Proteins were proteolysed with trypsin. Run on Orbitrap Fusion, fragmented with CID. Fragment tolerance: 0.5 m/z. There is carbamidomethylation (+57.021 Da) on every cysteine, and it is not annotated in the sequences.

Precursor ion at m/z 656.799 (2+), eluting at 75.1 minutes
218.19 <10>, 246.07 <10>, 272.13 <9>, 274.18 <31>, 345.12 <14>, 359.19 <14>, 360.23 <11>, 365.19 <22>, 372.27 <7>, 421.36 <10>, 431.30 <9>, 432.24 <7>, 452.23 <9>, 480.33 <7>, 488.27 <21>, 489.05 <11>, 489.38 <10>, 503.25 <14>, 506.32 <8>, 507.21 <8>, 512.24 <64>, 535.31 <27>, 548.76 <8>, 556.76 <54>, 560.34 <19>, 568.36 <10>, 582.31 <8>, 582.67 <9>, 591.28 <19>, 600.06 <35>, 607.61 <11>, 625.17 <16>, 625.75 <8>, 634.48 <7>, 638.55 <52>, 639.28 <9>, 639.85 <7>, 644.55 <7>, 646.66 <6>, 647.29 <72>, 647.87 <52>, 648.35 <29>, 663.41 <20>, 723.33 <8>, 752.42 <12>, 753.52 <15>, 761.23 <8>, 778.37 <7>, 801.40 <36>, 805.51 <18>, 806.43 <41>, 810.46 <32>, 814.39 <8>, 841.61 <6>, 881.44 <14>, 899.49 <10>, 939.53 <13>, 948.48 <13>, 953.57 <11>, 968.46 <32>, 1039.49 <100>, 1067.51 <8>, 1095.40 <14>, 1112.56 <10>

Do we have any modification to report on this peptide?
No modifications to list.

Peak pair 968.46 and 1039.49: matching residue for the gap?
Measured gap 71.03 versus residue mass 71.04: a match to alanine (A).

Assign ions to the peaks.
  452.23 y4
  752.42 y6
  881.44 y7
  968.46 y8
  1039.49 y9
  274.18 b2
  345.12 b3
  246.07 a2
  647.87 p-H2O++

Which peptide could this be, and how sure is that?
LCASENWGFTK
Match probability: 99%